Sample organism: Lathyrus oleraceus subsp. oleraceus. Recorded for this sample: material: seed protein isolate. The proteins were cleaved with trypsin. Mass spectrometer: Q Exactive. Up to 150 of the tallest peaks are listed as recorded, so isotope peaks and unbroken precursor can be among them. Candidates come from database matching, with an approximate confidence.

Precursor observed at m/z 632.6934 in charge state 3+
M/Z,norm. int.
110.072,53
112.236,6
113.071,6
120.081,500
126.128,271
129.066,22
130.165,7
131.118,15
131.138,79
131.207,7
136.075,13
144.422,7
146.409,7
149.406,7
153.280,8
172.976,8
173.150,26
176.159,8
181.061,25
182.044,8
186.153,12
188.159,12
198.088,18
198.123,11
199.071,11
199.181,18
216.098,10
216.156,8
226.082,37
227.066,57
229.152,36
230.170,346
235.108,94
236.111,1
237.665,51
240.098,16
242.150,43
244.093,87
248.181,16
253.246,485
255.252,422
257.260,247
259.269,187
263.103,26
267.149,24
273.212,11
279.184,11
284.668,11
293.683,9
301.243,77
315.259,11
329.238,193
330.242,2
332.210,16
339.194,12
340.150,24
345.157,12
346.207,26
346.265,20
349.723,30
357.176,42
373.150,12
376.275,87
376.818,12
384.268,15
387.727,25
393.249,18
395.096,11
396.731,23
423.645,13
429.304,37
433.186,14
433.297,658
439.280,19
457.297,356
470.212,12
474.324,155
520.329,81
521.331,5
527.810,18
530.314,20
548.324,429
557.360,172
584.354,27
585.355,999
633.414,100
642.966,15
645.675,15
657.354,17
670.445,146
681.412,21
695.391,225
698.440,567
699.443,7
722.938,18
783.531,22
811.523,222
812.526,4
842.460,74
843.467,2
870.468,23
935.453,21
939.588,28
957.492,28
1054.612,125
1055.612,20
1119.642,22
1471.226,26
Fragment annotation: 376.275 (y1 +K(+229.16)), 433.297 (y2 +G), 548.324 (y3 +N(+0.98)), 695.391 (y4 +F), 842.460 (y5 +F), 957.492 (y6 +D), 329.238 (b1 +(+229.16)-V), 457.297 (b2 +Q), 585.355 (b3 +Q), 698.440 (b4 +L), 811.523 (b5 +L), 939.588 (b6 +Q), 1054.612 (b7 +D), 530.314 (y3-H2O), 681.412 (b4-NH3), 301.243 (a1), 429.304 (a2), 557.360 (a3), 670.445 (a4), 783.531 (a5), 216.098 (internal QD-CO), 235.108 (internal DF-CO), 242.150 (internal QL), 244.093 (internal QD), 263.103 (internal DF), 357.176 (internal LQD), 120.081 (imm F), 230.170 (cleaved tag), 126.128 (reporter ion), 131.138 (reporter ion), 236.111 (internal DF-CO iso1), 330.242 (b1 iso1), 699.443 (b4 iso1), 812.526 (b5 iso1), 843.467 (y5 iso1), 1055.612 (b7 iso1)
Leading candidate: (+229.16)-VQQLLQDFFN(+0.98)GK(+229.16) [very strong, 99%]
PTMs: a TMT 6/10/11-plex tag on the N-terminus, deamidation on N10 and a TMT 6/10/11-plex tag on K12; Molecular formula: C82[13C]8H140N18[15N]2O24; Precursor error: +1.3 ppm; Matched intensity: 68%; Bonds covered: 11 of 11; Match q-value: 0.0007